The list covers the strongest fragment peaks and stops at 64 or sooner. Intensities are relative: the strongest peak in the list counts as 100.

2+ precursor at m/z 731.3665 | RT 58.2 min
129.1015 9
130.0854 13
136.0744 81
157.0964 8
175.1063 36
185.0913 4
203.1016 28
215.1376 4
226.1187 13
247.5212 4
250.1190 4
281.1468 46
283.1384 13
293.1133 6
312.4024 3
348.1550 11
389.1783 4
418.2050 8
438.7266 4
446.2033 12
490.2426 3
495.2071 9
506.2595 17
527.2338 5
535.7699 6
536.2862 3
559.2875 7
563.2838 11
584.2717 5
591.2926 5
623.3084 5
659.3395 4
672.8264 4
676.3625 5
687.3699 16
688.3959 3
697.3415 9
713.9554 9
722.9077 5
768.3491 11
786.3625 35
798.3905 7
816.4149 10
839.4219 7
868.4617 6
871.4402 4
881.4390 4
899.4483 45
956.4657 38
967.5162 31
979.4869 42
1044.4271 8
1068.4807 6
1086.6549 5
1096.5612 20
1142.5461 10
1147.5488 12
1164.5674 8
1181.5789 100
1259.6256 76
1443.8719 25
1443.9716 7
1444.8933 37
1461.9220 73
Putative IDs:
1. TTYEKYLGPQYV	99%
Elemental formula: C69H100N14O21; Calculated monoisotopic mass: 1460.7187 Da; Explained intensity: 64%; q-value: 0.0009; Protein: Lactotransferrin (LTF, P02788); Location: 676-687; Neutral mass: 1460.718 Da; Residues whose order the peaks leave open: P9-Q10
Interpreted peaks: 1181.5789 b10; 136.0744 immonium Y; 1259.6256 y10; 281.1468 y2; 899.4483 b7; 956.4657 b8; 175.1063 a2; 786.3625 b6; 967.5162 y8; 203.1016 b2; 1096.5612 y9; 506.2595 y4; 226.1187 int. PQ; 283.1384 int. GPQ; 446.2033 int. GPQY; 768.3491 b6-18; 348.1550 b3-18; 563.2838 y5; 495.2071 b4; 839.4219 y7; 293.1133 int. YE; 676.3625 y6; 623.3084 b5; 591.2926 b10^2+; 584.2717 int. YEKY; 881.4390 b7-18; 185.0913 b2-18; 389.1783 int. PQY; 672.8264 b11^2+; 659.3395 y6-17

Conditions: This one is from Homo sapiens. The sample: material: kidney matrix stone; clinical group: nephrolithiasis; extract: guanidine HCl/EDTA protein extract, tryptic digest. The protease used was trypsin. Acquisition instrument: Orbitrap Fusion.